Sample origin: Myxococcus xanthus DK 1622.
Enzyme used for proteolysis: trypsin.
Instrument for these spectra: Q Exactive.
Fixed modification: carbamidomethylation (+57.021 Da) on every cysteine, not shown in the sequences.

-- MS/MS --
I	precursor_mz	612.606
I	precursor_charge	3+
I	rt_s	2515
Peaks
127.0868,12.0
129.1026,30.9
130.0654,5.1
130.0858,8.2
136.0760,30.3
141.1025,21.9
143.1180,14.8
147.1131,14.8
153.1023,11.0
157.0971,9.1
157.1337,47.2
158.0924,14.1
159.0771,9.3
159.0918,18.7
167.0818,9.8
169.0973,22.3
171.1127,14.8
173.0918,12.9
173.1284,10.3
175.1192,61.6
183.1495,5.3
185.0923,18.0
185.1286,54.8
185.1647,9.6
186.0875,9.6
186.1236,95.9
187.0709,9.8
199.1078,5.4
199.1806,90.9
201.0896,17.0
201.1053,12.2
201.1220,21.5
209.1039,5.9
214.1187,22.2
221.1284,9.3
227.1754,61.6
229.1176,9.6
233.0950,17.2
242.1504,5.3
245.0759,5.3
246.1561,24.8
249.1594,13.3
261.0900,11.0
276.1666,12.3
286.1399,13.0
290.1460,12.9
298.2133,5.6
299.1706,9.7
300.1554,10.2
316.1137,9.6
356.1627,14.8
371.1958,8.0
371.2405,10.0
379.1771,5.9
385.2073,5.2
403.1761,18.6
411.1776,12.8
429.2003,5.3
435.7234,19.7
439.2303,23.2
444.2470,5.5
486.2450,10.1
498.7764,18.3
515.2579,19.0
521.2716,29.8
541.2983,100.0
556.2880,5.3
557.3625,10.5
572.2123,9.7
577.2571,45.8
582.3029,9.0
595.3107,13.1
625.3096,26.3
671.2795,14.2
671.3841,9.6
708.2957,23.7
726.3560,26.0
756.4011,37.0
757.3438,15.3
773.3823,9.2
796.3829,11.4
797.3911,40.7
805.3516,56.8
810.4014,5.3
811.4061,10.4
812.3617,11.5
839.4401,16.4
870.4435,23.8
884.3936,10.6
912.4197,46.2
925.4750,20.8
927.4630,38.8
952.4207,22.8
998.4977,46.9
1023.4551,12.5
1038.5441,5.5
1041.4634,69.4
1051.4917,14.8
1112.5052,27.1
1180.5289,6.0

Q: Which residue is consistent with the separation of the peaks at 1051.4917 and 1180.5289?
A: The peaks are 129.0372 apart, matching glutamate (E) with residue mass 129.0426.

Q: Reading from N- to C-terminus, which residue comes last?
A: It is arginine (R).

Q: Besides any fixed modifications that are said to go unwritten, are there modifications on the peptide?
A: Yes, report oxidation on M5.

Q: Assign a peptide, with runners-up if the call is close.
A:
  NVSAM[Oxidation]HEVFPMGTEDR	99%

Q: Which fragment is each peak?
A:
* 158.0924 = y1-NH3
* 175.1192 = y1
* 186.1236 = a2
* 201.0896 = y3-H2O^2
* 214.1187 = b2
* 290.1460 = y2
* 403.1761 = y7^2
* 577.2571 = y5
* 708.2957 = y6
* 805.3516 = y7
* 884.3936 = b8
* 952.4207 = y8
* 1051.4917 = y9
* 1180.5289 = y10
Probably mixed in: LAEDATWYTR, charge 2, m/z 613.30; its peaks: b2 185.1286, y2 276.1666, b4 429.2003, y3 439.2303, y4 625.3096, y5 726.3560, y6 797.3911, y7 912.4197, y8 1041.4634, y9 1112.5052